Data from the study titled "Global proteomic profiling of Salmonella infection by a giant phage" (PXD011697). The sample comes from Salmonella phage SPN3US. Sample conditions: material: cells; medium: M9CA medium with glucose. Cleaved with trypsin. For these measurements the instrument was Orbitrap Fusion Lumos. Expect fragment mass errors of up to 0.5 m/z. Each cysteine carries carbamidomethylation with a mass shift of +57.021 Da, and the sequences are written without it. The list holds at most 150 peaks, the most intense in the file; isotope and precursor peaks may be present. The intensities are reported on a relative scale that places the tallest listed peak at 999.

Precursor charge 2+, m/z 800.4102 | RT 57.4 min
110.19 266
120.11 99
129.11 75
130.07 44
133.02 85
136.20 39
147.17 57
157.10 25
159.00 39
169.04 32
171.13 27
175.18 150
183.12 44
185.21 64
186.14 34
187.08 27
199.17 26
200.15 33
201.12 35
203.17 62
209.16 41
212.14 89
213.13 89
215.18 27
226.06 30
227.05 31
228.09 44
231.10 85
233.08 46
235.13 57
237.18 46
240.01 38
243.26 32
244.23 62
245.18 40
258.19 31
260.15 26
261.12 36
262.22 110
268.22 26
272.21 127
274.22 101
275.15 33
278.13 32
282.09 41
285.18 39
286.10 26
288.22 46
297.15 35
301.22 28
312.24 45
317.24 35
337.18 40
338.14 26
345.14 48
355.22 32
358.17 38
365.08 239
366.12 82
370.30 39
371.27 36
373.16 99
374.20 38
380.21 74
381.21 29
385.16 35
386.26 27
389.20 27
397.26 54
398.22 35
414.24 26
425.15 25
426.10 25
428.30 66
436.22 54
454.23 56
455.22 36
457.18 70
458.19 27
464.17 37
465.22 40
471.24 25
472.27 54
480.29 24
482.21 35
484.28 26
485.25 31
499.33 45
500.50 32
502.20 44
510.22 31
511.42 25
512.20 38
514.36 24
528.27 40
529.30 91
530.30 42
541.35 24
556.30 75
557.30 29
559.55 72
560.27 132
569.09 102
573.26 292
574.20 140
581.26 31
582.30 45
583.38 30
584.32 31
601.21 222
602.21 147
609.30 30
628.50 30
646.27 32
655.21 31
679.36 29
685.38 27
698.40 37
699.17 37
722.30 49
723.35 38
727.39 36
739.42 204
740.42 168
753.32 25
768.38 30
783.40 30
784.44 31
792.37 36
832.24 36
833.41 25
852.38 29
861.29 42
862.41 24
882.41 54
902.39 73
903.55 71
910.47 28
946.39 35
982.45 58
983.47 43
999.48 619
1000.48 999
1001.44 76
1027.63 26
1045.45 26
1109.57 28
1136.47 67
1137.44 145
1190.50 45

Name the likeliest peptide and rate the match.
1) FGCVHPYPLGPLSR | almost certain

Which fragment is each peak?
imm(H) = 110.19, y1-H2O = 157.10, y1 = 175.18, y2 = 262.22, a3 = 337.18, y3-NH3 = 358.17, b3 = 365.08, b3 isotope = 366.12, a4 = 436.22, y4-H2O = 454.23, b4 = 464.17, y4 = 472.27, y5 = 529.30, y5 isotope = 530.30, y10(2+) = 569.09, a5 = 573.26, b5 = 601.21, y7 = 739.42, b7 = 861.29, b7 isotope = 862.41, y9 = 999.48

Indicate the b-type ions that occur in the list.
b3, b4, b5 and b7.

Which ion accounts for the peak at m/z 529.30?
That peak, m/z 529.30, is y5: the last 5 residues (GPLSR), charge 1+.

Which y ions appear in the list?
y1, y2, y4, y5, y7, y9 and y10.